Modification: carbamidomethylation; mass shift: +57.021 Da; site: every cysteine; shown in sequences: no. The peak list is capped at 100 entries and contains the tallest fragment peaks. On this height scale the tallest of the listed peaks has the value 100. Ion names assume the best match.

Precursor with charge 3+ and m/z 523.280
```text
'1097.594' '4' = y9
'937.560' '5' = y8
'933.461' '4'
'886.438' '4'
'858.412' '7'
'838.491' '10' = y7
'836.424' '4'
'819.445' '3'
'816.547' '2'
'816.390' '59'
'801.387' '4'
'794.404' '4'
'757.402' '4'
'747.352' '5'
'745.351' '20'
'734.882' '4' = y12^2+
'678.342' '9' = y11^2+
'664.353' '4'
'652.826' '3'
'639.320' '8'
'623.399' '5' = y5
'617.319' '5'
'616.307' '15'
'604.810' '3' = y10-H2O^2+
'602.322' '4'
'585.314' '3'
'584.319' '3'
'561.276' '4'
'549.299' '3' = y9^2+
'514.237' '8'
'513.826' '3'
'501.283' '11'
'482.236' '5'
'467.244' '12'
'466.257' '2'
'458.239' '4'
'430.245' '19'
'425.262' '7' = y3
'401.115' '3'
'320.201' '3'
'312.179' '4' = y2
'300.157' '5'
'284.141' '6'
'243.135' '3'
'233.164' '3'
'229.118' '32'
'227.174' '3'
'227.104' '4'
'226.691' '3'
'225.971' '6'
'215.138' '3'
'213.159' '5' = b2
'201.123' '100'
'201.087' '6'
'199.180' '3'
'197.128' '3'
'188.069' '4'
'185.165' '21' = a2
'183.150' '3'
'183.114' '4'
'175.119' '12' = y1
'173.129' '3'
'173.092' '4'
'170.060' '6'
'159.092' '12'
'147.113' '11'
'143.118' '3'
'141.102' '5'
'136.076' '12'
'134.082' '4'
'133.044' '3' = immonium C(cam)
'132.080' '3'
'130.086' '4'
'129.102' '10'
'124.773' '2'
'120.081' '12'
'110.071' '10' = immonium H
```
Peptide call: VIEECVSQVVLHR
ID confidence: high, 99%
Calculated monoisotopic mass: 1566.8188 Da; Intensity explained: 17%; Observed mass: 1566.818 Da; Residues whose order the peaks leave open: S7-Q8
Likely interfering peptide: DLAEDAPWK, charge 2, m/z 522.75; its peaks: y1 147.113, b2 229.118, b3 300.157, y3 430.245, y4 501.283, y5 616.307, y6 745.351, y7 816.390

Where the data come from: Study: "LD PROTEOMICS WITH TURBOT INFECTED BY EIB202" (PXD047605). The sample comes from Scophthalmus maximus. Turbot were injected intraperitoneally with PBS, live Edwardsiella piscicida EIB202, or inactivated EIB202 to test how immune stimulation changes the liver lipid droplet proteome. Liver lipid droplets were isolated 48 hours after injection and analysed by label-free quantitative proteomics. Sample conditions: material: liver lipid droplets; time: 48 hours post-injection; treatment: PBS injection (control). The digest was prepared with trypsin. Fragmentation: HCD; instrument: Q Exactive HF.